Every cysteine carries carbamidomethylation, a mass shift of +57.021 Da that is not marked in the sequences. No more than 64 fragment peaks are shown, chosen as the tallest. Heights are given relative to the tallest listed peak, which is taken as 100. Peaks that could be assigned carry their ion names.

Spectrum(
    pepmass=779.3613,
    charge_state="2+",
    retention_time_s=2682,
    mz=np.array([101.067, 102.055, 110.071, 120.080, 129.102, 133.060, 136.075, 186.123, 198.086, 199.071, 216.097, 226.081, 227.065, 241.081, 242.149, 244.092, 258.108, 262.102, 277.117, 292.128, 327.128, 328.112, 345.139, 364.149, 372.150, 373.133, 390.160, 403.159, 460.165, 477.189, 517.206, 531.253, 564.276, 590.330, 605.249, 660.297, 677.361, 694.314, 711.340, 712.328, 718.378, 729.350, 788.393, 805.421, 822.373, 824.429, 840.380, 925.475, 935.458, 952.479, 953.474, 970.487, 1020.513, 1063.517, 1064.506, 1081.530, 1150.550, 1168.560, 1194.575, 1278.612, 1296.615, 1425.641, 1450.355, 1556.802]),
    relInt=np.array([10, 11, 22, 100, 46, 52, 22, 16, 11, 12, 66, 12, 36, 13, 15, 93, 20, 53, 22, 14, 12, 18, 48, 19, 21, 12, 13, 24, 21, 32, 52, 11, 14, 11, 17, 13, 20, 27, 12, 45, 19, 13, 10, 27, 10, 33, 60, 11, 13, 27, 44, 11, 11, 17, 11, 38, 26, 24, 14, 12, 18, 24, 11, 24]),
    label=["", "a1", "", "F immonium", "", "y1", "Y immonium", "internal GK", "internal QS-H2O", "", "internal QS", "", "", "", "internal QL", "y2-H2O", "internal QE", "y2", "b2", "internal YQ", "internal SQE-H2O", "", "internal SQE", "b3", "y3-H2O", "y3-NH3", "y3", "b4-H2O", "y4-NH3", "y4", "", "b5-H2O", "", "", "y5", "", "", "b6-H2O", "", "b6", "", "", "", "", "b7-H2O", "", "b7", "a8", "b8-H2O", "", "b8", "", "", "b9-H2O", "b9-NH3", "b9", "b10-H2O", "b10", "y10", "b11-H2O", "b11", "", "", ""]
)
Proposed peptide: [+42.0106]-SFSGKYQLQSQEN
Conf.: 0.99
Competing matches: none close
Mass error: -1.7 ppm
Bonds covered: 9 of 12
Protein: Fatty acid-binding protein, liver (FABP1, P07148)
Measured neutral mass: 1556.708 Da
Order not shown by the fragments: S1-F2, G4-Y6

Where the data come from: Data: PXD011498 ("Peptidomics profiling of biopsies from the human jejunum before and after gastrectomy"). Material from Homo sapiens was analysed. Sample details: material: jejunum biopsy tissue; extract: peptides, guanidine HCl homogenate, acetonitrile precipitation, HLB solid phase extraction, reduced and alkylated. Undigested sample; no protease applied. Instrument of acquisition: Q Exactive.